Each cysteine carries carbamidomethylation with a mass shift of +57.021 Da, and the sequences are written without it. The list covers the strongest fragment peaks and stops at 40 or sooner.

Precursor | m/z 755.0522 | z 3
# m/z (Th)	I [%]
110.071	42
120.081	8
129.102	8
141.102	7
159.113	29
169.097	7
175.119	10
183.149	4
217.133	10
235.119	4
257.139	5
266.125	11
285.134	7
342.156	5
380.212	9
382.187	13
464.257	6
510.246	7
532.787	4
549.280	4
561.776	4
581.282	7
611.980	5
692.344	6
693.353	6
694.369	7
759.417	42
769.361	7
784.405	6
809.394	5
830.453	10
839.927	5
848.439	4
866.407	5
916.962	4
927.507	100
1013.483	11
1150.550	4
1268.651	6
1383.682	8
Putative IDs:
  SVPFHQALN[Deamidated]GFHPAPLCTIR | 99%
Elemental formula: C103H155N29O27S | Theoretical neutral mass: 2262.1368 Da | Mass error: -0.9 ppm | Bond coverage: 11 of 19 | Source protein: Damage-control phosphatase ARMT1 (ARMT1, Q9H993) | Position in protein: 382-401 | Protein's organism: Homo sapiens | Precursor neutral mass: 2262.135 Da
Ion assignments:
  110.071 H immonium
  120.081 F immonium
  159.113 a2
  169.097 b2-H2O
  175.119 y1
  235.119 int. HP
  257.139 int. FH-CO
  266.125 int. HQ
  285.134 int. FH
  342.156 int. GFH
  380.212 y6++
  382.187 int. PFH
  464.257 y8++
  510.246 int. PFHQ
  532.787 y9++
  549.280 y4
  581.282 int. PFHQA
  692.344 y12++
  694.369 int. PFHQAL
  759.417 y6
  784.405 y14++
  830.453 y7
  839.927 y15-NH3++
  848.439 y15++
  916.962 y16++
  927.507 y8
  1268.651 y11
  1383.682 y12

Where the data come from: Sample: Homo sapiens. Recorded for this sample: clinical group: histologically normal; time: adult; material: frontal cortex; extract: basic reversed-phase peptide fractionation; method: basic reversed-phase fractionation, LTQ Orbitrap Elite; fraction: 21. The experiment used HCD for fragmentation.